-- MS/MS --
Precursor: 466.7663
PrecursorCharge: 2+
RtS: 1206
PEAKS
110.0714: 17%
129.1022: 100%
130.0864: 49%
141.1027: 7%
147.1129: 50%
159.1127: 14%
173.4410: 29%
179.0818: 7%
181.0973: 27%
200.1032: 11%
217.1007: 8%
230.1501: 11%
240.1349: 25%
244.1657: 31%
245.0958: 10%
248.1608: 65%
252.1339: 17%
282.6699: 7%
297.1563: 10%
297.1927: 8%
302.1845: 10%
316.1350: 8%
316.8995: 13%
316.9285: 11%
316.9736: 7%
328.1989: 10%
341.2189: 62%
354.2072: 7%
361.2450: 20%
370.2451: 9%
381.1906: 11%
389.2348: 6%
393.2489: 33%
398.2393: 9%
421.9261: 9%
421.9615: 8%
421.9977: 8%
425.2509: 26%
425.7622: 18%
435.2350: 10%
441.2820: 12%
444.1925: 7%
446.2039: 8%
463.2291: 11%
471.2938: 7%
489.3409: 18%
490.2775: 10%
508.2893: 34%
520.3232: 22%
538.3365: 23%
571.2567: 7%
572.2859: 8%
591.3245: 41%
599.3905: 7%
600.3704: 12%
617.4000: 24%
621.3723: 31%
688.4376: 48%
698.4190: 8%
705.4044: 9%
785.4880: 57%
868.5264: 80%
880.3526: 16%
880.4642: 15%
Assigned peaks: 147.1129 (y1+) | 248.1608 (y2+) | 361.2450 (y3+) | 489.3409 (y4+) | 617.4000 (y5+) | 688.4376 (y6+) | 785.4880 (y7+) | 393.2489 (y7++) | 245.0958 (b2+) | 316.1350 (b3+) | 444.1925 (b4+) | 572.2859 (b5+) | 129.1022 (y1-H2O+) | 130.0864 (y1-NH3+) | 230.1501 (y2-H2O+) | 599.3905 (y5-H2O+) | 600.3704 (y5-NH3+) | 181.0973 (b2-CH4SO+) | 252.1339 (b3-CH4SO+) | 508.2893 (b5-CH4SO+) | 621.3723 (b6-CH4SO+) | 217.1007 (a2+) | 297.1563 (PAQ internal) | 328.1989 (AQK internal) | 370.2451 (QKI internal) | 425.2509 (PAQK internal) | 441.2820 (AQKI internal) | 471.2938 (QKIT internal) | 538.3365 (PAQKI internal)
Best hit: M(+15.99)PAQKITK (0.99)
Modifications: oxidation on M1
Formula: C40H73N11O12S
Explained intensity: 56%
Bond coverage: 7 of 7
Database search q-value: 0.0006
Taxon: Homo sapiens
Precursor neutral mass: 931.518 Da

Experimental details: organism=Homo sapiens. Peptides analyzed as is, no protease digest. Acquisition instrument: Orbitrap Fusion.